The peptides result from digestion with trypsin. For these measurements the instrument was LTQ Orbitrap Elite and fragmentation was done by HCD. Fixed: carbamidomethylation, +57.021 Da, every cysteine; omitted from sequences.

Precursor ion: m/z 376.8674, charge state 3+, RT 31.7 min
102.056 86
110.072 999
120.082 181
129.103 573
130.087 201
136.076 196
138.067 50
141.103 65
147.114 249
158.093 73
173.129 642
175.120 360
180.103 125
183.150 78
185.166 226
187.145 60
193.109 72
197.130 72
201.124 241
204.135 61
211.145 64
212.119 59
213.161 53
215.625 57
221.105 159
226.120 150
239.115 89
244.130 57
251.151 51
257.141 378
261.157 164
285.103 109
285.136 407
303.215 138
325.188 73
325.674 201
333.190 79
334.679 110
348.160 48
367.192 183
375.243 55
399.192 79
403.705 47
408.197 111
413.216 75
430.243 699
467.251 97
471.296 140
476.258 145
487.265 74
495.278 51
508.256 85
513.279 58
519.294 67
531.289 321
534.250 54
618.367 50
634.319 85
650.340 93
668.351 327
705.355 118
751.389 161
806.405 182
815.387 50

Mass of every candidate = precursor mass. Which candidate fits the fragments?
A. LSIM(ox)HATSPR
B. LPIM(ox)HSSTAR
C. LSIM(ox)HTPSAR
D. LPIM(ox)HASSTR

C; LSIM(ox)HTPSAR. Matches among the b and y ions: 9 for A, 3 for B, 11 for C and 3 for D.

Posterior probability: 0.99
Labelled peaks: imm. H (110.072), y4 (430.243), a2 (173.129), y5-H2O++ (257.141), y1 (175.120), y6 (668.351), y5 (531.289), b2 (201.124), y6-H2O++ (325.674), y7-CH4SO (751.389), internal HT-H2O (221.105), y9-CH4SO++ (476.258), y7++ (408.197), y6++ (334.679), internal M(ox)H (285.103), y6-H2O (650.340), internal HT (239.115), y9++ (508.256), y7-H2O++ (399.192), y3 (333.190), y4-NH3 (413.216), y1-NH3 (158.093), y5-H2O (513.279), y4++ (215.625), y7 (815.387), internal SIM(ox) (348.160)